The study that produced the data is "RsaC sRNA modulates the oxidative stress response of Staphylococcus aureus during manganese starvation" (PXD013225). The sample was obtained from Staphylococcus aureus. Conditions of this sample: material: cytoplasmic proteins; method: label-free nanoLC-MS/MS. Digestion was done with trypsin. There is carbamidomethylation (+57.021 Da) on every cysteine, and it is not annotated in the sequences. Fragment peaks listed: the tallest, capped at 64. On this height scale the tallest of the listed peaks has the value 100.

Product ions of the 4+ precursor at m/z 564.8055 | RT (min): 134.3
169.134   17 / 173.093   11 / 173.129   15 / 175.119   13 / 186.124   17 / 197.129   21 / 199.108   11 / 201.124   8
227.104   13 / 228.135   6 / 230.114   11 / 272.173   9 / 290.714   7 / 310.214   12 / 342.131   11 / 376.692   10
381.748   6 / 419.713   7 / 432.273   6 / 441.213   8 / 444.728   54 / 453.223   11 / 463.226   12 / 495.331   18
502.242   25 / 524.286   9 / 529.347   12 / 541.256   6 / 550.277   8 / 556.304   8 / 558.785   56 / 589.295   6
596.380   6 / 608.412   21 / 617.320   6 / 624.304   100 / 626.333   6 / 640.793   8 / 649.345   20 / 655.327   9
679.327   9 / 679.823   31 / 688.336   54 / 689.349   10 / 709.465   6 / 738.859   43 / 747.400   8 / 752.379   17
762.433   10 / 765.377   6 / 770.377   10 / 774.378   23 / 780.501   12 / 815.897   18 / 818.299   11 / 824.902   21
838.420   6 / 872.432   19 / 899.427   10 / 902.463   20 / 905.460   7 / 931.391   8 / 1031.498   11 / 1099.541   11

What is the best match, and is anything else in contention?
  LGKPVITATQMLDSMQRNPR	very high

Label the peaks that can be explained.
| m/z | ion |
|---|---|
| 169.13 | internal PV-CO |
| 173.09 | internal TA |
| 175.12 | y1 |
| 186.12 | internal GK |
| 197.13 | internal PV |
| 230.11 | internal TQ |
| 272.17 | y2 |
| 310.21 | internal PVI |
| 381.75 | b8-H2O^2 |
| 432.27 | b9-H2O^2 |
| 444.73 | y7^2 |
| 495.33 | b5 |
| 502.24 | y8^2 |
| 558.79 | y9^2 |
| 608.41 | b6 |
| 624.30 | y10^2 |
| 679.33 | y11-H2O^2 |
| 679.82 | y11-NH3^2 |
| 688.34 | y11^2 |
| 709.47 | b7 |
| 738.86 | y12^2 |
| 765.38 | y13-H2O^2 |
| 774.38 | y13^2 |
| 780.50 | b8 |
| 815.90 | y14-H2O^2 |
| 824.90 | y14^2 |
| 872.43 | y15-H2O^2 |
| 1099.54 | y9-NH3 |